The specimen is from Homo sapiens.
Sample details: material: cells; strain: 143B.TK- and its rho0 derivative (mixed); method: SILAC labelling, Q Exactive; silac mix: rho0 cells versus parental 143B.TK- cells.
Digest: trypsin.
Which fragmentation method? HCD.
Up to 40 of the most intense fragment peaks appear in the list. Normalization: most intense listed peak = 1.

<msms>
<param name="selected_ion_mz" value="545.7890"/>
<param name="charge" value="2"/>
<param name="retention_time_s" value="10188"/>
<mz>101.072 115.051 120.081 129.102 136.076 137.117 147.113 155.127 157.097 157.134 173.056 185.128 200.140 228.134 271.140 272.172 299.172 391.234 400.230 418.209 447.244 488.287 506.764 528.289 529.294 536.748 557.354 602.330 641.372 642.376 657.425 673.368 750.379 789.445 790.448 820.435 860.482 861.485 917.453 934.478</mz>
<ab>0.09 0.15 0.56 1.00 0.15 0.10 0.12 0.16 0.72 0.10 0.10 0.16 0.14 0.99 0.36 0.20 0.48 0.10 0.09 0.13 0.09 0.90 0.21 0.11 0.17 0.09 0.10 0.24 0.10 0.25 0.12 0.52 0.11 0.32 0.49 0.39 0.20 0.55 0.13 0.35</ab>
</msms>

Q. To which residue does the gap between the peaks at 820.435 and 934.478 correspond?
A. The distance between the peaks is 114.043, which fits the residue mass of asparagine (N), 114.043.

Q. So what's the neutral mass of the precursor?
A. Take the m/z, subtract 1.00728, multiply what remains by 2, and you get 1089.563 Da.

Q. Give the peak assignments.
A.
mz,ion
147.113,y1 +K
391.234,y3 +PF
488.287,y4 +P
602.330,y5 +N
673.368,y6 +A
820.435,y7 +F
934.478,y8 +N
157.097,b1 +(+43.01)-L
271.140,b2 +N
418.209,b3 +F
917.453,y8-NH3
129.102,a1
120.081,imm F

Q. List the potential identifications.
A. (+43.01)-LNFANPPFK (confidence 0.99)

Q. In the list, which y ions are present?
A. y1, y3, y4, y5, y6, y7 and y8.

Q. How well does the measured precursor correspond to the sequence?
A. Against the calculated m/z of 545.7876, the error is +2.5 ppm.

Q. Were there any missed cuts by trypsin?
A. There are none.

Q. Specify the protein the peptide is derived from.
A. Dual specificity mitogen-activated protein kinase kinase 4 (MAP2K4, P45985), residues 46 to 54.